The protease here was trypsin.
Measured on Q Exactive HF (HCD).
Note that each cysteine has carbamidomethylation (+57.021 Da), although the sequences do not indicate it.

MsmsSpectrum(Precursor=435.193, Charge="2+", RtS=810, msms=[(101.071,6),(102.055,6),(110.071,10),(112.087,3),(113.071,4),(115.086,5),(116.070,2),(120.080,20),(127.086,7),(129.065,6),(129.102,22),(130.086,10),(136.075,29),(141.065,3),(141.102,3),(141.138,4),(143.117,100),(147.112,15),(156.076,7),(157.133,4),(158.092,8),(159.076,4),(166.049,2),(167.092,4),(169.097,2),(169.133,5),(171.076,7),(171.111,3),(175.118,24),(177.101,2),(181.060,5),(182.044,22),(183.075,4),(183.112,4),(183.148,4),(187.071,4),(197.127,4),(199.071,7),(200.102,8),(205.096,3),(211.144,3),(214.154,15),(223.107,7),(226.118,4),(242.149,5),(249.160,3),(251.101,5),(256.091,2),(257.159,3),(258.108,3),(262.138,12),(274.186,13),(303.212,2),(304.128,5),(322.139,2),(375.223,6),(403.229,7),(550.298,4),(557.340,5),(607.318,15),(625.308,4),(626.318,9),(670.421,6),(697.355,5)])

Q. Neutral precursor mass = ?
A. 868.371 Da, which is the difference m/z − 1.00728 multiplied by 2.

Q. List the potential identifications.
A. DM(ox)GFEVR [0.99]

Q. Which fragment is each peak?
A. y1 at 175.118 | F immonium at 120.080 | y5 at 607.318 | y2 at 274.186 | y1-NH3 at 158.092 | b2-CH4SO at 199.071 | y3 at 403.229 | E immonium at 102.055 | y4 at 550.298 | R-NH3 immonium at 112.087 | y2-NH3 at 257.159 | b3-CH4SO at 256.091

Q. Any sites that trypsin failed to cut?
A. There are none.

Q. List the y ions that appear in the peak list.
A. y1, y2, y3, y4 and y5.

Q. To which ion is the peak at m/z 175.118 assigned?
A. The peak at m/z 175.118 is y1: the last residue (R), charge 1+.